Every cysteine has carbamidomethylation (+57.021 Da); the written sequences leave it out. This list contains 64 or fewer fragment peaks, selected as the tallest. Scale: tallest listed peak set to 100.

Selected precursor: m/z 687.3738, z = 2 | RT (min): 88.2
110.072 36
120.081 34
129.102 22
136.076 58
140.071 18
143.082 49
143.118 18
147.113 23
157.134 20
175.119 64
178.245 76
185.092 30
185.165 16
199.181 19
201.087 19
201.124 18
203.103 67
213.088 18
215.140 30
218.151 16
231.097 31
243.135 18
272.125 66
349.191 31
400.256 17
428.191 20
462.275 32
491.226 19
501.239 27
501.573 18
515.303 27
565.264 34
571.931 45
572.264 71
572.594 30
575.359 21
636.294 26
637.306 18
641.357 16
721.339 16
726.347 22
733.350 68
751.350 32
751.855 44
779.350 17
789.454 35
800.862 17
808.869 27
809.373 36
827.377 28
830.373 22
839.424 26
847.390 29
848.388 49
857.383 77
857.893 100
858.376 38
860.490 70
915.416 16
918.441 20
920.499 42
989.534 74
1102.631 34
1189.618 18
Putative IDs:
1. AAELEADVILMAK, probability 50%
2. AAEIEADVILMAK, probability 50%
Fragment annotation (first sequence):
y1-H2O+: 129.102
b2+: 143.082
y1+: 147.113
y2-NH3+: 201.124
y2+: 218.151
b3+: 272.125
y3+: 349.191
y4+: 462.275
y5+: 575.359
y7+: 789.454
y8+: 860.490
y9+: 989.534

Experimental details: Sample: Moorella thermoacetica ATCC 39073. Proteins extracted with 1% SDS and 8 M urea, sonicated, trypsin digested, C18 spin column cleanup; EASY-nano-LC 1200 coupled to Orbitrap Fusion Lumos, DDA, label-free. Recorded for this sample: strain: ATCC 39073. Enzymatic digestion was performed using trypsin. Instrument: Orbitrap Fusion Lumos, HCD.